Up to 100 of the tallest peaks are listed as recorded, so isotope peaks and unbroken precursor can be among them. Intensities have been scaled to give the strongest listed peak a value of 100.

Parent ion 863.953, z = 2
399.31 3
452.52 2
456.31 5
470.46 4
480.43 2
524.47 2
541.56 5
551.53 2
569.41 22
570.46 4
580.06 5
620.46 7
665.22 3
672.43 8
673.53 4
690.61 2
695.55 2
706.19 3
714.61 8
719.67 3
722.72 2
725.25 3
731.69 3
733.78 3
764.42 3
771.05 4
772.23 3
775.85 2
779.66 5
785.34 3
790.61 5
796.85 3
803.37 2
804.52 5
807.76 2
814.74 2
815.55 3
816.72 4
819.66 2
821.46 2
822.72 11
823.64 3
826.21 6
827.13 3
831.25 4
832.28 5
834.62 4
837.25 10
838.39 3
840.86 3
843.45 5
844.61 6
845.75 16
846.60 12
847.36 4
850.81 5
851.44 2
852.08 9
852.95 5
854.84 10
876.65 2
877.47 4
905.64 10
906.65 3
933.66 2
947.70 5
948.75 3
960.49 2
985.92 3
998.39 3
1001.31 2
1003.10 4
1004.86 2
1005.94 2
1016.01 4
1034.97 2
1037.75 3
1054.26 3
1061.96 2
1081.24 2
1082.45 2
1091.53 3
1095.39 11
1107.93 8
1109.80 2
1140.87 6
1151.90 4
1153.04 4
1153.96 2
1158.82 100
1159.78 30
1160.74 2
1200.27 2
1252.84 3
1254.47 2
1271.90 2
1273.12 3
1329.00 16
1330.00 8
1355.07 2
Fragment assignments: {"541.56": "a6", "551.53": "b6-18", "569.41": "b6", "570.46": "b6 isotope", "620.46": "y5", "714.61": "y14^2+", "790.61": "y7", "822.72": "b9", "823.64": "b9 isotope", "905.64": "y8", "906.65": "y8 isotope", "1107.93": "b12", "1158.82": "y11", "1159.78": "y11 isotope", "1271.90": "y12", "1329.00": "y13", "1330.00": "y13 isotope"}
Interpretation: DALVGLPGVDGLSTEQR
Estimated probability: 99%
Modifications: none
Elemental formula: C73H123N21O27
Intensity explained: 43%
Bond coverage: 7 of 16
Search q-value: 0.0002
Measured neutral mass: 1725.891 Da
Order not fixed by the main ion series: D1-L3, P7-V9, G11-L12, S13-R17

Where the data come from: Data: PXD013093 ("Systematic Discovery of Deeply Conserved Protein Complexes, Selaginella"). The sample under study is from Selaginella moellendorffii. Sample details: run type: fraction series; material: green tissue; extract: native protein extract, size exclusion chromatography; fraction: SEC fraction 03. Proteins were digested with trypsin. Spectra from Orbitrap Fusion Lumos. Expect fragment mass errors of up to 0.5 m/z.